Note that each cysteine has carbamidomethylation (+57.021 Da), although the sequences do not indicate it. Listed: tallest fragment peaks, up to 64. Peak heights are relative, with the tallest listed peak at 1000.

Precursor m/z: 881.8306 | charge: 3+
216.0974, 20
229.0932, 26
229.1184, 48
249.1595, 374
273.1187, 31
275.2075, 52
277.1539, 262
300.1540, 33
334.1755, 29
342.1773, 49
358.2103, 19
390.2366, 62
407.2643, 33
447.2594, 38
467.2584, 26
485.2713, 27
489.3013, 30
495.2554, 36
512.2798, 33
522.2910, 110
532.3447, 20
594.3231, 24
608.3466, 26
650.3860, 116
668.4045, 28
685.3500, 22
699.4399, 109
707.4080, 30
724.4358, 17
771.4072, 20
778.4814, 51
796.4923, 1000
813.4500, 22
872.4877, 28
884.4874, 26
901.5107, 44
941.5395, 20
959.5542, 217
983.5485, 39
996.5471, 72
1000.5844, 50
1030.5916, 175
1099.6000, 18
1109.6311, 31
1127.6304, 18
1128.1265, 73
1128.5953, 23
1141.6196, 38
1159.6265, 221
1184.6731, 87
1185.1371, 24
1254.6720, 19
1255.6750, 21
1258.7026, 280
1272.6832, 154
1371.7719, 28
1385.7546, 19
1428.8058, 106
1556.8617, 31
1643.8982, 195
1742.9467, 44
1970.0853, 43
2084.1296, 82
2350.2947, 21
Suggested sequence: YLLGLNNLVSQGIVEAYPPLVDKK
Chance of being right: 99%
Modifications: none
Molecular formula: C123H199N29O35
Explained intensity: 86%
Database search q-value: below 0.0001
From protein: Methionine aminopeptidase 2 (SMACR_05580, A0A8S8ZGL3)
Observed mass: 2642.470 Da
Fragment ions:
int(SQ)	216.0974
int(NN)	229.0932
int(VE)	229.1184
a2	249.1595
int(SQG)	273.1187
y2	275.2075
b2	277.1539
int(VEA)	300.1540
int(LNN)	342.1773
b3	390.2366
int(PPLV)	407.2643
b4	447.2594
y4	489.3013
int(PPLVD)	522.2910
int(PPLVDK)	650.3860
y6	699.4399
b7-NH3	771.4072
y7-H2O	778.4814
y7	796.4923
y15-H2O++	813.4500
b8-NH3	884.4874
b8	901.5107
y8-H2O	941.5395
y8	959.5542
b9-NH3	983.5485
b9	1000.5844
y9	1030.5916
y21++	1127.6304
y10-H2O	1141.6196
y10	1159.6265
b12-H2O	1254.6720
b12-NH3	1255.6750
y11	1258.7026
b12	1272.6832
y12	1371.7719
y13	1428.8058
y14	1556.8617
y15	1643.8982
y16	1742.9467
y18	1970.0853
y19	2084.1296
y22-NH3	2350.2947

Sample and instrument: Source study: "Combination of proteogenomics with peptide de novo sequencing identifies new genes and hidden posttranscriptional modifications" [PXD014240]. This one is from Sordaria macrospora. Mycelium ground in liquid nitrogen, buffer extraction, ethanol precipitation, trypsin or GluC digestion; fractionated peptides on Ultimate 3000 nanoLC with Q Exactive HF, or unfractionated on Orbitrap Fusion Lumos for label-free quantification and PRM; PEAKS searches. Sample details: strain: R19027 (wild type); genotype: wild type; genome: PRJNA391581; material: mycelium; time: 7 days; medium: BMM liquid medium; method: trypsin digestion, pH 8. Cleavage enzyme: trypsin.